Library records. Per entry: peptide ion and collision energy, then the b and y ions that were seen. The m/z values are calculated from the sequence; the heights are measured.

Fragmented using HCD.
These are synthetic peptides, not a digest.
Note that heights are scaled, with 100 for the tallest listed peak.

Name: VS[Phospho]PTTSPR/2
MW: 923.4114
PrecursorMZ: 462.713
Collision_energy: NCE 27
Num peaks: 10
175.1190 2 y1
267.0740 44 b2
272.1717 6 y2
329.6796 77 y6++
359.2037 19 y3
413.1787 2 y7++
460.2514 37 y4
561.2991 60 y5
658.3519 100 y6
825.3502 7 y7

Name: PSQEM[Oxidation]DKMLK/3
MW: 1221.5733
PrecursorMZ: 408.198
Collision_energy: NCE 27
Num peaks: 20
147.1128 46 y1
185.0921 12 b2
260.1698 3 y4++
260.1969 15 y2
313.1506 4 b3
416.6789 3 b7++
442.1932 13 b4
455.7223 5 y7++
482.1992 10 b8++
519.3323 10 y4
519.7515 11 y8++
538.7412 7 b9++
563.2676 100 y9++
589.2286 3 b5
634.3593 10 y5
704.2556 6 b6
781.3947 7 y6
832.3505 3 b7
910.4373 14 y7
963.3911 3 b8

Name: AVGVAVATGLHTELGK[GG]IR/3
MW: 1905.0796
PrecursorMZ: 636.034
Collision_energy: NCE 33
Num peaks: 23
171.1128 53 b2
175.1190 19 y1
228.1343 74 b3
288.2030 7 y2
327.2027 21 b4
398.2398 16 b5
534.3015 26 y8++
587.3624 17 y4
619.3542 13 y10++
669.8781 42 y11++
700.4464 18 y5
705.3966 73 y12++
754.9308 44 y13++
790.4493 100 y14++
829.4890 27 y6
839.9836 17 y15++
868.4943 81 y16++
930.5367 52 y7
1067.5956 47 y8
1180.6797 12 y9
1237.7012 17 y10
1338.7488 21 y11
1409.7859 17 y12

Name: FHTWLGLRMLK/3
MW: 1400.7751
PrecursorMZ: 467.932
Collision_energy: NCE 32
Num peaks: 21
147.1128 29 y1
260.1969 5 y2
285.1346 100 b2
286.6344 2 b4++
359.2256 4 y6++
386.1823 11 b3
391.2374 4 y3
415.7677 7 y7++
506.2798 8 b8++
508.8073 15 y8++
547.3384 6 y4
559.3312 35 y9++
571.8000 5 b9++
627.8606 10 y10++
628.3420 8 b10++
660.4225 7 y5
717.4440 59 y6
742.3671 2 b6
830.5281 55 y7
1016.6074 8 y8
1117.6550 2 y9

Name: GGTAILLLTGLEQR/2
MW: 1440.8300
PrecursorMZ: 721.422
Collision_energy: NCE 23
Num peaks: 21
175.1190 7 y1
216.0979 2 b3
287.1350 20 b4
303.1775 13 y2
400.2191 36 b5
432.2201 23 y3
513.3031 36 b6
545.3042 17 y4
602.3256 100 y5
626.3872 46 b7
703.3734 89 y6
739.4713 38 b8
816.4574 76 y7
840.5189 41 b9
897.5404 6 b10
929.5414 66 y8
1010.6245 7 b11
1042.6255 71 y9
1139.6670 5 b12
1155.7096 12 y10
1267.7256 2 b13

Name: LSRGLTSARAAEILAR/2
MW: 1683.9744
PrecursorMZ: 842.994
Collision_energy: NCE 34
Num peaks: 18
175.1190 100 y1
246.1561 9 y2
357.2245 22 b3
359.2401 9 y3
414.2459 4 b4
472.3242 39 y4
607.3360 22 b12++
663.8781 9 b13++
664.8859 17 y13++
672.4039 9 y6
720.4201 13 b14++
742.9364 26 y14++
743.4410 26 y7
755.9387 52 b15++
786.4468 9 b8
1213.6648 9 b12
1328.7645 9 y13
1510.8700 9 b15

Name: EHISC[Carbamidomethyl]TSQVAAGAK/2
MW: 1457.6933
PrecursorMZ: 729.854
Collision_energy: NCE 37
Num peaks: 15
147.1128 13 y1
218.1499 6 y2
267.1088 100 b2
275.1714 17 y3
346.2085 24 y4
380.1928 31 b3
417.2456 23 y5
467.2249 4 b4
516.3140 11 y6
731.4046 8 y8
832.4523 6 y9
943.3938 4 b8
992.4830 6 y10
1079.5150 35 y11
1192.5990 16 y12

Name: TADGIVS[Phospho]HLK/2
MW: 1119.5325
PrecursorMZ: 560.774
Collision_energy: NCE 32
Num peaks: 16
147.1128 26 y1
173.0921 100 b2
260.1969 11 y2
288.1190 34 b3
345.1405 25 b4
397.2558 11 y3
417.2177 9 y7++
458.2245 8 b5
474.7311 10 y8++
510.2497 5 y9++
564.2542 19 y4
663.3226 11 y5
776.4066 4 y6
833.4281 27 y7
948.4550 33 y8
1019.4921 3 y9

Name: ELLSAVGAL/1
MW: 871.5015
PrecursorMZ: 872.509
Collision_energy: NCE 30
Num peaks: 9
203.1390 16 y2
243.1339 100 b2
260.1605 31 y3
356.2180 59 b3
359.2289 33 y4
443.2500 18 b4
514.2871 87 b5
613.3555 24 b6
670.3770 17 b7

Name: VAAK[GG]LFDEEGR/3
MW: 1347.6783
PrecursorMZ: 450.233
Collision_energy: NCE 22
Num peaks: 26
171.1128 33 b2
175.1190 2 y1
232.1404 10 y2
242.1499 3 b3
242.6475 1 b4++
245.6164 1 y4++
299.1896 3 b5++
303.1299 5 y5++
361.1830 18 y3
372.7238 6 b6++
376.6641 11 y6++
430.2372 6 b7++
433.2061 2 y7++
484.2878 5 b4
490.2256 26 y4
494.7585 1 b8++
554.2751 23 y8++
559.2798 1 b9++
589.7936 100 y9++
597.3719 15 b5
605.2526 62 y5
625.3122 68 y10++
744.4403 5 b6
752.3210 31 y6
859.4672 2 b7
865.4050 24 y7

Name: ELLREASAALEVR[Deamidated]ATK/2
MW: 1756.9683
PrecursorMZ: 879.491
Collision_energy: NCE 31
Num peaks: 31
147.1128 15 y1
243.1339 6 b2
248.1605 29 y2
319.1976 100 y3
435.7376 2 b8++
471.2562 13 b9++
476.2827 14 y4
512.3191 3 b4
527.7982 16 b10++
575.3511 11 y5
592.3195 34 b11++
641.3617 4 b5
641.8537 11 b12++
704.3937 5 y6
712.3988 7 b6
758.4281 2 y14++
799.4308 5 b7
814.9702 5 y15++
817.4778 2 y7
870.4680 44 b8
888.5149 6 y8
941.5051 26 b9
959.5520 3 y9
1046.5841 4 y10
1054.5891 24 b10
1117.6212 2 y11
1183.6317 61 b11
1246.6637 1 y12
1282.7002 36 b12
1439.7853 9 b13
1510.8224 7 b14

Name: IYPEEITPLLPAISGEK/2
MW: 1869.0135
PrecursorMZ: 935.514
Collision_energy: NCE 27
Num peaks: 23
277.1547 6 b2
333.1768 2 y3
420.2089 6 y4
503.2500 1 b4
512.8055 2 y10++
533.2930 2 y5
632.2926 8 b5
701.3828 36 y7
745.3767 9 b6
797.4404 80 y15++
814.4669 7 y8
846.4244 5 b7
878.9720 12 y16++
927.5510 3 y9
1024.6038 100 y10
1056.5612 1 b9
1125.6514 54 y11
1169.6453 2 b10
1238.7355 16 y12
1367.7781 10 y13
1496.8207 3 y14
1593.8734 9 y15
1594.8727 5 b15

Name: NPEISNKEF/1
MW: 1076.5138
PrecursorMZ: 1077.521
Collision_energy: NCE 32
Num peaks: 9
212.1030 97 b2
341.1456 100 b3
423.2238 25 y3
454.2296 38 b4
541.2617 23 b5
624.2988 43 y5
737.3828 25 y6
912.4421 27 b8
963.4782 18 y8